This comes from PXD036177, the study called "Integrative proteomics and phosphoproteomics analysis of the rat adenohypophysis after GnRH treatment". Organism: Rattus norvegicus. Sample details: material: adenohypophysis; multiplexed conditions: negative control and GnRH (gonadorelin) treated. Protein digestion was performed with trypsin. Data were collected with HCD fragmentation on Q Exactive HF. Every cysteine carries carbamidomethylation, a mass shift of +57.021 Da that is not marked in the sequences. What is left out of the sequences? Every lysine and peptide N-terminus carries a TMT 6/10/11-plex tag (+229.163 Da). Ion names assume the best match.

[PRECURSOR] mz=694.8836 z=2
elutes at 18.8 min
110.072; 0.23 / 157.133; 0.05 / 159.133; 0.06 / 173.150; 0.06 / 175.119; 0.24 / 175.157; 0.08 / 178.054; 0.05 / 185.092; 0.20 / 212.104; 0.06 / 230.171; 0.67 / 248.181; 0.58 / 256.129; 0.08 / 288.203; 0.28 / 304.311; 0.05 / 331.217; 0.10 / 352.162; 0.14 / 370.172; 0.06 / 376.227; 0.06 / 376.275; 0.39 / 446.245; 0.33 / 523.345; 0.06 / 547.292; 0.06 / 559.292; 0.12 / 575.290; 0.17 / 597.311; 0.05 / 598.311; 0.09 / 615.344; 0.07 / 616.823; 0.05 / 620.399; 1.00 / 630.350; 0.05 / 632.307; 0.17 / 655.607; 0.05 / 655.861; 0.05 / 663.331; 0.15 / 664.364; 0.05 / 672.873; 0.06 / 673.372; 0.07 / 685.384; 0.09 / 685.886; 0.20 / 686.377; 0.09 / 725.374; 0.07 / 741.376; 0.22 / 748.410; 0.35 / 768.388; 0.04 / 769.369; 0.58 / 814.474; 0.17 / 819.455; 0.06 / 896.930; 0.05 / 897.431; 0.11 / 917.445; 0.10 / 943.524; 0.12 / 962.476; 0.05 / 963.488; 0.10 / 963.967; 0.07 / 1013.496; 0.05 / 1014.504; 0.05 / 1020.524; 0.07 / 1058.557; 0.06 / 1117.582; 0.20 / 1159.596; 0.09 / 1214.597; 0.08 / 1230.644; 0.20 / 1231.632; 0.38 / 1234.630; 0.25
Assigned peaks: 110.072 = imm. H; 230.171 = whole tag; 331.217 = b1; 376.275 = y1; 446.245 = b2; 523.345 = y2; 547.292 = a3; 575.290 = b3; 620.399 = y3; 632.307 = b4; 685.886 = prec-H2O++; 686.377 = prec-NH3++; 741.376 = a5; 769.369 = b5; 814.474 = y5; 943.524 = y6; 1013.496 = b7; 1014.504 = b7 iso1; 1058.557 = y7
ID: TDEGHPFK
Reliability: secure, 98%
Not ruled out: -
Formula: C57[13C]8H99N13[15N]2O18; Theoretical neutral mass: 1387.7502 Da; Precursor error: +1.8 ppm; Explained intensity: 47%; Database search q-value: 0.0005; Protein match: Reticulon-1 (Rtn1, Q64548); Position in protein: 652-659; Organism: Rattus norvegicus